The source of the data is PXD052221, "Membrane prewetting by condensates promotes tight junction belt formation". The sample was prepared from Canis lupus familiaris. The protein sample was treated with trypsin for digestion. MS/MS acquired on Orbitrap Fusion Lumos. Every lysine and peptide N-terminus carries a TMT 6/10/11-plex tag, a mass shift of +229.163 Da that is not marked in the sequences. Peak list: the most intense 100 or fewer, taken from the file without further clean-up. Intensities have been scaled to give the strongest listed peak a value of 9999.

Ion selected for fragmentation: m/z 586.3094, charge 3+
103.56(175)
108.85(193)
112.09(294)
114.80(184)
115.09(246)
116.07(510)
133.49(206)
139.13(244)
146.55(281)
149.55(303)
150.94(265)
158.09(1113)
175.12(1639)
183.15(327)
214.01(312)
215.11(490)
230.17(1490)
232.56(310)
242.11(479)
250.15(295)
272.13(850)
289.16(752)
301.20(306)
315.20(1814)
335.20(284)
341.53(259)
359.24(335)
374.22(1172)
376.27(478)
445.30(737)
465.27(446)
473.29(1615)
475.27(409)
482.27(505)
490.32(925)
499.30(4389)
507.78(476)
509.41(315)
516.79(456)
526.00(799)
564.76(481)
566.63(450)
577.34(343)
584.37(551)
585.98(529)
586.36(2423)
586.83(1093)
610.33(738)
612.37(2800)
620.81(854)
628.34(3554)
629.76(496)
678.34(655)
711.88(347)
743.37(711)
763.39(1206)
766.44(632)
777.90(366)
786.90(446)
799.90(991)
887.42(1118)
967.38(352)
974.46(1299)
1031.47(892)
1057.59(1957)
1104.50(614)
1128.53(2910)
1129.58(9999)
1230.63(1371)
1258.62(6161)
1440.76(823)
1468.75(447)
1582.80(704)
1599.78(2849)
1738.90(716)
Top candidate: GSVRPGSSGDEPLGGR (99%)
Calculated mass: 1755.9067 Da
Mass error: -0.2 ppm
Explained intensity: 71%
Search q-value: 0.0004
Order not fixed by the main ion series: G1-S2, S8-G9
Fragment assignments:
- 112.09: immonium R-NH3
- 158.09: y1-NH3
- 175.12: y1
- 215.11: y2-NH3
- 230.17: whole tag
- 242.11: int. PGS
- 250.15: y5²⁺
- 272.13: y3-NH3
- 289.16: y3
- 315.20: b4²⁺
- 374.22: b2
- 445.30: a3
- 473.29: b3
- 482.27: y5-NH3
- 499.30: y5
- 507.78: b9²⁺
- 564.76: y12²⁺
- 610.33: y6-H2O
- 612.37: b4-NH3
- 620.81: b11-H2O²⁺
- 628.34: y6
- 678.34: b12²⁺
- 743.37: y7
- 763.39: b14²⁺
- 766.44: b6-NH3
- 887.42: y9
- 974.46: y10
- 1031.47: y11
- 1128.53: y12
- 1129.58: b10
- 1230.63: a11
- 1258.62: b11
- 1440.76: a13
- 1468.75: b13
- 1582.80: b15